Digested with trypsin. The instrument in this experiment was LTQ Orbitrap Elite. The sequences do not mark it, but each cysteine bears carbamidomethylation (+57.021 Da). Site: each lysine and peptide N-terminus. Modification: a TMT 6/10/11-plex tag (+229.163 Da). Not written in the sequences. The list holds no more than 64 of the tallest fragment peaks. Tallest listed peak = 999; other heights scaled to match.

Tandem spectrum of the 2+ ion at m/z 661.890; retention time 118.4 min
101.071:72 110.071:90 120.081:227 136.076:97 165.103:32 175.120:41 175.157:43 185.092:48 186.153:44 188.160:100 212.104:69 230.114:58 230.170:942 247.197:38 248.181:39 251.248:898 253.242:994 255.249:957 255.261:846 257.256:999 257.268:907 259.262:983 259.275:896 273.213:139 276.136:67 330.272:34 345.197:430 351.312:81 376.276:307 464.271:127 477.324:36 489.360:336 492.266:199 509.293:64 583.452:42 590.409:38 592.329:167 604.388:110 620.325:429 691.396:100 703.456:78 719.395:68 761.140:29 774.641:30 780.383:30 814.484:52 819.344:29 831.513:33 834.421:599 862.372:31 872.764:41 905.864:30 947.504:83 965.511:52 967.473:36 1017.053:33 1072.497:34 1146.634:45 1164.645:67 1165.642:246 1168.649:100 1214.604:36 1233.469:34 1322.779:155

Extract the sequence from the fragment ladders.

Neutral mass 1321.765 Da (precursor m/z 661.890, 2+).

y ions read from the C-terminal end; the starting point is water plus a proton (19.018):
y1 376.276: +357.258 = K(+229.16)
y2 489.360: +113.084 = L/I
y3 604.388: +115.028 = D
y4 703.456: +99.068 = V
y5 831.513: +128.057 = Q
Between the last y ion and the whole peptide (MH+): 491.26 = tentatively D + F, or M + M, after taking off the terminal +229.16, order unknown

In the b series, reading runs from the N-terminus and begins at a proton (1.007):
b1 345.197: +344.190 = D with the terminal +229.16
b2 492.266: +147.069 = F
b3 620.325: +128.059 = Q
b4 719.395: +99.070 = V
b5 834.421: +115.026 = D
b6 947.504: +113.083 = L/I
Mass difference, last b ion to MH+ minus H2O: 357.26 = K(+229.16)

Peptide match DFQVDLK; calc. mass 1321.765 Da. Telling L from I takes more than these masses.

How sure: firm
Peak assignments:
- Q immonium, 101.071
- F immonium, 120.081
- cleaved tag, 230.170
- b1, 345.197
- y1, 376.276
- a2, 464.271
- y2, 489.360
- b2, 492.266
- a3, 592.329
- y3, 604.388
- b3, 620.325
- a4, 691.396
- y4, 703.456
- b4, 719.395
- y5-NH3, 814.484
- y5, 831.513
- b5, 834.421
- b6, 947.504
- precursor, 1322.779